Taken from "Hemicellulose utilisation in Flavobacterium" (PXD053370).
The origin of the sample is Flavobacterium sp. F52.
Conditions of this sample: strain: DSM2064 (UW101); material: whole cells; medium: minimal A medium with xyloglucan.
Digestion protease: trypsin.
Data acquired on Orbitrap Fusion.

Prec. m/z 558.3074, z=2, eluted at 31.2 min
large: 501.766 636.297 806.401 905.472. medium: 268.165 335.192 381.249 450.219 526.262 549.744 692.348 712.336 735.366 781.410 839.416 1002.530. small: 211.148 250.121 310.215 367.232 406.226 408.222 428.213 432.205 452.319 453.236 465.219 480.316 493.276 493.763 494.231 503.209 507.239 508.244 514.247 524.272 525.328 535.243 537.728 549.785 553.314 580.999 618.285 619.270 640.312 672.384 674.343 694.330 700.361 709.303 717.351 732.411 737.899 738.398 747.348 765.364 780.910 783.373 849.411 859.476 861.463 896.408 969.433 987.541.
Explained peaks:
735.366 y6
806.401 y7
905.472 y8
453.236 y8^2
1002.530 y9
501.766 y9^2
211.148 b2
310.215 b3
381.249 b4
717.351 y6-H2O
268.165 internal PVA
Candidates:
1) LPVAEM[Oxidation]VVNK [90%]
Error: -4.8 ppm
Intensity explained: 48%
Backbone bonds with an ion: 4 of 9
Measured neutral mass: 1114.600 Da